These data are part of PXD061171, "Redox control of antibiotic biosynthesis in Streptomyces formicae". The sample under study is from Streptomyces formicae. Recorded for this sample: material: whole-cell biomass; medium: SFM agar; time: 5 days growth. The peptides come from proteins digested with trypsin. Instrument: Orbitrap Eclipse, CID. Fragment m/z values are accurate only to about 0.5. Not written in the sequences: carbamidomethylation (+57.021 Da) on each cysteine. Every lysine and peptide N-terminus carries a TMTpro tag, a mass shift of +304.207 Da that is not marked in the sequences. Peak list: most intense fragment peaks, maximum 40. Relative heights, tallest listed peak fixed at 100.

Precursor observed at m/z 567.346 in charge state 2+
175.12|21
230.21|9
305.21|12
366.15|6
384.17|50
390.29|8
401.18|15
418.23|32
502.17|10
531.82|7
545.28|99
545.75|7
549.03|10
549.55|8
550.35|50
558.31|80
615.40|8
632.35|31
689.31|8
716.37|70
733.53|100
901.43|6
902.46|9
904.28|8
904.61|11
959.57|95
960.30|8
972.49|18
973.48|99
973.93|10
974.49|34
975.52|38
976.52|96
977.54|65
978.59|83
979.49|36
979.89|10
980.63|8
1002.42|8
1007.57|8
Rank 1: LTLTPER [0.99]
Mods: only the fixed ones
Molecular formula: C44[13C]7H89N11[15N]2O15
Theoretical neutral mass: 1132.6777 Da
Bonds covered: 4 of 6
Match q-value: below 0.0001
Neutral mass: 1132.677 Da
Order taken from the database: T2-L3, P5-E6
Fragment assignments: y(1) (175.12) | y(3)-NH3 (384.17) | a(1) (390.29) | y(3) (401.18) | b(1) (418.23) | y(4) (502.17) | prec-H2O++ (558.31) | b(3) (632.35) | y(6) (716.37) | b(4) (733.53) | b(6) (959.57)